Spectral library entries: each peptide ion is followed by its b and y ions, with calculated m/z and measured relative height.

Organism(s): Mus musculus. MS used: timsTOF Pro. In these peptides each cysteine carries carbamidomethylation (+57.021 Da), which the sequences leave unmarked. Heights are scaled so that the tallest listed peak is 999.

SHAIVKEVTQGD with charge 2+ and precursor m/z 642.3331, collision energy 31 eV
296.135	902	b3
319.125	335	y3
409.219	702	b4
420.173	286	y4
508.288	605	b5
519.241	171	y5
636.383	197	b6
648.284	179	y6
765.425	276	b7
776.378	330	y7
864.494	465	b8
875.447	447	y8
965.541	324	b9
988.531	496	y9
1059.568	999	y10
1093.600	115	b10

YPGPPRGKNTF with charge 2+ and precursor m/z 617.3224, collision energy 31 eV
318.145	475	b3
381.177	417	y3
512.250	999	b5
819.447	601	y7
853.468	87	b8
916.500	621	y8
967.511	553	b9
973.521	989	y9
1070.574	330	y10

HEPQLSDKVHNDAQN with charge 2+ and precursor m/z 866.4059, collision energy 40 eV
447.183	535	y4
561.226	636	y5
605.304	747	b5
692.336	394	b6
698.285	999	y6
797.354	121	y7
807.363	494	b7
925.449	656	y8
935.458	272	b8
1034.526	515	b9
1040.476	414	y9

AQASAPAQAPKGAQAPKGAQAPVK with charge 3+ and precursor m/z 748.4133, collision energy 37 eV
343.234	333	y3
358.172	704	b4
414.271	364	y4
429.209	383	b5
448.272	691	y9++
526.262	232	b6
539.786	478	b12++
575.304	364	b13++
597.299	320	b7
611.849	452	y13++
670.388	245	y7
724.423	295	y15++
725.358	163	b8
759.941	647	y16++
796.395	63	b9
815.937	402	b18++
823.970	207	y17++
859.489	57	y18++
895.536	402	y9
908.015	999	y19++
943.534	496	y20++
987.050	804	y21++
1022.569	509	y22++
1078.564	201	b12
1094.632	63	y11

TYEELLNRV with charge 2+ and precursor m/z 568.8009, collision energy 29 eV
388.230	355	y3
394.161	315	b3
501.314	606	y4
523.203	312	b4
614.398	375	y5
636.288	214	b5
743.441	794	y6
749.372	113	b6
863.415	64	b7
872.484	999	y7
1019.516	95	b8
1035.547	199	y8

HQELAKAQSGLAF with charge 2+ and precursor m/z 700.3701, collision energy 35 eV
350.207	639	y3
395.167	512	b3
494.261	456	y5
508.251	583	b4
579.289	320	b5
622.320	240	y6
693.357	448	y7
707.383	999	b6
778.421	328	b7
821.452	464	y8
892.489	352	y9
906.479	192	b8
993.511	88	b9
1050.533	368	b10

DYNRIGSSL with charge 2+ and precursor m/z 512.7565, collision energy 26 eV
363.187	555	y4
476.271	461	y5
549.242	265	b4
632.373	205	y6
662.326	751	b5
719.347	675	b6
746.416	999	y7
806.379	819	b7
893.411	290	b8

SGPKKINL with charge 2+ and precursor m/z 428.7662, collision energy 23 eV
370.208	441	b4
487.324	715	y4
498.303	744	b5
611.388	999	b6
615.419	539	y5
712.472	225	y6
725.430	627	b7
769.493	617	y7

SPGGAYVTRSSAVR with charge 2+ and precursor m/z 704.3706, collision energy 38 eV
299.135	712	b4
370.172	999	b5
519.289	829	y5
533.235	117	b6
632.304	776	b7
733.352	244	b8
776.437	606	y7
875.506	244	y8
889.453	627	b9
1038.569	914	y9
1063.517	489	b11

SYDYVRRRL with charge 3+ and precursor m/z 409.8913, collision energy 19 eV
350.240	582	y5++
366.130	228	b3
431.772	677	y6++
489.286	779	y7++
570.817	999	y8++
784.362	173	b6

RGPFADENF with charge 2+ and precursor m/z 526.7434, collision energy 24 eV
311.183	587	b3
458.251	493	b4
524.199	317	y4
529.288	587	b5
595.236	169	y5
644.315	580	b6
773.358	999	b7
839.357	142	y7
887.401	594	b8

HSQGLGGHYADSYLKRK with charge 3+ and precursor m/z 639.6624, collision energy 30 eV
387.686	531	b8++
397.748	563	y6++
469.217	642	b9++
490.780	523	y8++
504.736	999	b10++
523.262	317	b5
544.393	516	y4
562.249	476	b11++
572.311	523	y9++
580.284	222	b6
605.765	698	b12++
637.305	182	b7
774.364	420	b8
782.915	595	y14++
794.488	491	y6
846.944	547	y15++
890.460	523	y16++
909.515	71	y7
980.552	357	y8

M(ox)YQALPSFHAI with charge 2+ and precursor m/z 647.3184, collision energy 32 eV
340.198	402	y3
439.165	134	b3
510.202	329	b4
623.286	389	b5
671.351	999	y6
720.339	422	b6
784.435	342	y7
855.472	161	y8
983.531	148	y9

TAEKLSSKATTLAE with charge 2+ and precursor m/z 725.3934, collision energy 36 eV
302.135	734	b3
534.277	265	y5
543.314	650	b5
630.346	674	b6
717.378	554	b7
820.441	590	y8
907.473	999	y9
916.510	289	b9
1017.557	361	b10
1020.557	217	y10